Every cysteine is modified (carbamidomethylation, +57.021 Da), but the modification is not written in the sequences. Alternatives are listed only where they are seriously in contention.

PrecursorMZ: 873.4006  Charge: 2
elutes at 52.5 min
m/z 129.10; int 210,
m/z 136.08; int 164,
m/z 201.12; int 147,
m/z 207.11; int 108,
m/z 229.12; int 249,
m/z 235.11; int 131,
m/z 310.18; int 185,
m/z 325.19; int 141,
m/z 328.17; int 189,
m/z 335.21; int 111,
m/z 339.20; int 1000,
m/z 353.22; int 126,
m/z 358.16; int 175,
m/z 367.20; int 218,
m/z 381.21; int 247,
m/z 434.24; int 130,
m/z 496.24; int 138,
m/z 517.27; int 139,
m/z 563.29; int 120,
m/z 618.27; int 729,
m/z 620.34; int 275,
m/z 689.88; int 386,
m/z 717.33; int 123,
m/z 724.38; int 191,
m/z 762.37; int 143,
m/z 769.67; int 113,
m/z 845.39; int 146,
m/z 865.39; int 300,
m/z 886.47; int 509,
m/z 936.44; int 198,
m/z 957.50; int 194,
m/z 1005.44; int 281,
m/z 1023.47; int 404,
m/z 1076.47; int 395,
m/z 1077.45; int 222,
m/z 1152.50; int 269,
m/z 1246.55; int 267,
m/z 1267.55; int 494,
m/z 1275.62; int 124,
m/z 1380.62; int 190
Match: VEEAAGLACQVPCGER
Chance of being right: 99%
Next best: none
Modified residues: only the fixed ones; Formula: C70H116N22O26S2; Calculated monoisotopic mass: 1744.7873 Da; Error: -0.3 ppm; Intensity explained: 27%; Backbone bonds with an ion: 8 of 15; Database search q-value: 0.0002; Observed mass: 1744.787 Da
Fragment annotation:
m/z 129.10; int 210; ion unknown,
m/z 136.08; int 164; ion unknown,
m/z 201.12; int 147; ion a2,
m/z 207.11; int 108; ion unknown,
m/z 229.12; int 249; ion b2,
m/z 235.11; int 131; ion unknown,
m/z 310.18; int 185; ion unknown,
m/z 325.19; int 141; ion int QVP,
m/z 328.17; int 189; ion unknown,
m/z 335.21; int 111; ion unknown,
m/z 339.20; int 1000; ion unknown,
m/z 353.22; int 126; ion unknown,
m/z 358.16; int 175; ion b3,
m/z 367.20; int 218; ion unknown,
m/z 381.21; int 247; ion unknown,
m/z 434.24; int 130; ion unknown,
m/z 496.24; int 138; ion unknown,
m/z 517.27; int 139; ion unknown,
m/z 563.29; int 120; ion unknown,
m/z 618.27; int 729; ion y5,
m/z 620.34; int 275; ion unknown,
m/z 689.88; int 386; ion unknown,
m/z 717.33; int 123; ion y6,
m/z 724.38; int 191; ion unknown,
m/z 762.37; int 143; ion unknown,
m/z 769.67; int 113; ion unknown,
m/z 845.39; int 146; ion y7,
m/z 865.39; int 300; ion unknown,
m/z 886.47; int 509; ion unknown,
m/z 936.44; int 198; ion unknown,
m/z 957.50; int 194; ion unknown,
m/z 1005.44; int 281; ion y8,
m/z 1023.47; int 404; ion unknown,
m/z 1076.47; int 395; ion y9,
m/z 1077.45; int 222; ion unknown,
m/z 1152.50; int 269; ion unknown,
m/z 1246.55; int 267; ion y11,
m/z 1267.55; int 494; ion unknown,
m/z 1275.62; int 124; ion unknown,
m/z 1380.62; int 190; ion unknown

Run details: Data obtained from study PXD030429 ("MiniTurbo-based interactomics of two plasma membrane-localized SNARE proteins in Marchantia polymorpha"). Organism: Marchantia polymorpha. Digested with trypsin. The fragmentation method was HCD, and the measurements were made on Q Exactive.